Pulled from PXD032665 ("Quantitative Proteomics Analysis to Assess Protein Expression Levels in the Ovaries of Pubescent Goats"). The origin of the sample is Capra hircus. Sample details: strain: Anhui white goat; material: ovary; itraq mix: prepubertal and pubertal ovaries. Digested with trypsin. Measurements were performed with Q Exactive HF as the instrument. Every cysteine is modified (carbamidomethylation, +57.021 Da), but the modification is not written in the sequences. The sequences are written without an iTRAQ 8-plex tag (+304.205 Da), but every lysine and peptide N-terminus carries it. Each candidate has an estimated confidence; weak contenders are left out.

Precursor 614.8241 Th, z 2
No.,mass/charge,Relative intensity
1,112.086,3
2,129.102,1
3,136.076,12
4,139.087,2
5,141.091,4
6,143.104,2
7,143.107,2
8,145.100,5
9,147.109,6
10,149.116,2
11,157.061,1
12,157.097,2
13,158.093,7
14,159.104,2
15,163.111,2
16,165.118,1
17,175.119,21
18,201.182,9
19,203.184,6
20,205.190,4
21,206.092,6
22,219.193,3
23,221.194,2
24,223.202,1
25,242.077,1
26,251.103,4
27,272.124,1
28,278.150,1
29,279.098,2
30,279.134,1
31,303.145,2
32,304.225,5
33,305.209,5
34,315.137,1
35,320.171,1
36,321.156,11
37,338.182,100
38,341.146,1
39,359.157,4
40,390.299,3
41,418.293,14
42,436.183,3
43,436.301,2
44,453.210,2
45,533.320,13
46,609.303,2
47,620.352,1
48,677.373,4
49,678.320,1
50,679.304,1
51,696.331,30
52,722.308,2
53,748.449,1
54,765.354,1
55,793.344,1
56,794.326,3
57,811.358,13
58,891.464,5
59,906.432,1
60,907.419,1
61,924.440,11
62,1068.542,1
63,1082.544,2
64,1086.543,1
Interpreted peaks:
| m/z | ion |
|---|---|
| 175.119 | y1 +R |
| 338.182 | y2 +Y |
| 453.210 | y3 +D |
| 609.303 | y5 +GV |
| 696.331 | y6 +S |
| 811.358 | y7 +N(deam) |
| 418.293 | b1 +L |
| 533.320 | b2 +N(deam) |
| 620.352 | b3 +S |
| 677.373 | b4 +G |
| 891.464 | b6 +VD |
| 158.093 | y1-NH3 |
| 320.171 | y2-H2O |
| 321.156 | y2-NH3 |
| 436.183 | y3-NH3 |
| 678.320 | y6-H2O |
| 679.304 | y6-NH3 |
| 793.344 | y7-H2O |
| 794.326 | y7-NH3 |
| 390.299 | a1 |
| 129.102 | internal GV-CO |
| 157.097 | internal GV |
| 251.103 | internal DY-CO |
| 272.124 | internal GVD |
| 279.098 | internal DY |
| 359.157 | internal N(deam)SGV |
| 112.086 | immonium R-NH3 |
| 136.076 | immonium Y |
Proposed sequence: LN(deam)SGVDYR (confident, 99%)
Modifications: deamidation on N2
Molecular formula: C46[13C]7H85N14[15N]O18
Error: -5.3 ppm
Bonds covered: 7 of 7
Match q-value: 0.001
Neutral mass: 1227.634 Da
Order not fixed by the main ion series: none